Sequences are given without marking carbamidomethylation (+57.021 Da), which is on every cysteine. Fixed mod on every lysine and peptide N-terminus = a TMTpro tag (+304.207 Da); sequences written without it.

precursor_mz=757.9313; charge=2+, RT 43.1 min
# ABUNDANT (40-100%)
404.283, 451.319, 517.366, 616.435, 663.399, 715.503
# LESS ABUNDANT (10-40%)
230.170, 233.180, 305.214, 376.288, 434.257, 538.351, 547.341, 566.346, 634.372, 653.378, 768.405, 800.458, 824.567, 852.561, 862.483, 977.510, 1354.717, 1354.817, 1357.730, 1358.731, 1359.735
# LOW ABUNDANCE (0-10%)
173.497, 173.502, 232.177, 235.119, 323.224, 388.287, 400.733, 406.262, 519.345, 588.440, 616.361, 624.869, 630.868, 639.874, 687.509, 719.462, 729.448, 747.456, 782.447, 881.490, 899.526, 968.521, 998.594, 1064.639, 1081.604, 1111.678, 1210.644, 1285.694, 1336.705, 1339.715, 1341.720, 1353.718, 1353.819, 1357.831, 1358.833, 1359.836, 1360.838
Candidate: EISIDDSK [secure]
Precursor error: -0.3 ppm
Explained intensity: 29%
Backbone bonds with an ion: 7 of 7
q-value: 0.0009
Protein: Ryanodine receptor 2 (Ryr2, B0LPN4)
Species: Rattus norvegicus
Neutral mass: 1513.848 Da
Order not shown by the fragments: none
Peak assignments:
305.214 tag ion
406.262 a1
434.257 b1
451.319 y1
519.345 a2
538.351 y2
547.341 b2
616.361 b3-H2O
634.372 b3
653.378 y3
719.462 a4
729.448 b4-H2O
747.456 b4
768.405 y4
862.483 b5
881.490 y5
968.521 y6
977.510 b6
1081.604 y7

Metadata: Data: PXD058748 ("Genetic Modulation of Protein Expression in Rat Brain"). The origin of the sample is Rattus norvegicus. Conditions of this sample: material: whole brain. The peptides come from proteins digested with trypsin. The instrument in this experiment was Orbitrap Fusion; ions were fragmented by HCD.